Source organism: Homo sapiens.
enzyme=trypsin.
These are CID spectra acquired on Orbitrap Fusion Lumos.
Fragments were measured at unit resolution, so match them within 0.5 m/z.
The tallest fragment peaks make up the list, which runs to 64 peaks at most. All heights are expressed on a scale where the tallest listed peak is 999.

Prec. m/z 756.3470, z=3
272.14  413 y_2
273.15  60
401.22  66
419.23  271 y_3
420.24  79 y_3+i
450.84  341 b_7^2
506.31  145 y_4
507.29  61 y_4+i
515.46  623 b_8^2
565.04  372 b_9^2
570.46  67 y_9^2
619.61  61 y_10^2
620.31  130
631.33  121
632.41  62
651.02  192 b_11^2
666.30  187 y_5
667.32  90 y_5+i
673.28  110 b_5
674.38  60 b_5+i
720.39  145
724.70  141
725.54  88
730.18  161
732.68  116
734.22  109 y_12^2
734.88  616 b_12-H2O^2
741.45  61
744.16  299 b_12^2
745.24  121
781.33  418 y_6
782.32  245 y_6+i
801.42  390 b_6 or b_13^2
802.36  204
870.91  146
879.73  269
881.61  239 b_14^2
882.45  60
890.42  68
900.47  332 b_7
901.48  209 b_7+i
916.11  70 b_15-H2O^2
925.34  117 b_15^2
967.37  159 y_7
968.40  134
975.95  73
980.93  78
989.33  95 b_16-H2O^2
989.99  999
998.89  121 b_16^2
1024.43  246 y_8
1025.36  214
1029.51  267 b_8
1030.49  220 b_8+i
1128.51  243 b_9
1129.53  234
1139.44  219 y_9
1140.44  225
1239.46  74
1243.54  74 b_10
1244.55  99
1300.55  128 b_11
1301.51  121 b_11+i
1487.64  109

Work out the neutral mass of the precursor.
2266.019 Da, from (m/z − 1.00728) × 3.

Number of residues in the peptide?
The peptide has 18 residues.

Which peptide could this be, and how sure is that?
(tmt)-AGEGEQVEVDGWDC(cam)SFPR - 99%

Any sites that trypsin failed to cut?
There are none.

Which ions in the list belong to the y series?
y2, y3, y4, y5, y6, y7, y8, y9, y10 and y12.

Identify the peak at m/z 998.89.
Assignment for m/z 998.89: b_16^2, i.e. the first 16 residues (AGEGEQVEVDGWDCSF), charge 2+.

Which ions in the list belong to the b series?
b5, b7, b8, b9, b10, b11, b12, b14, b15 and b16.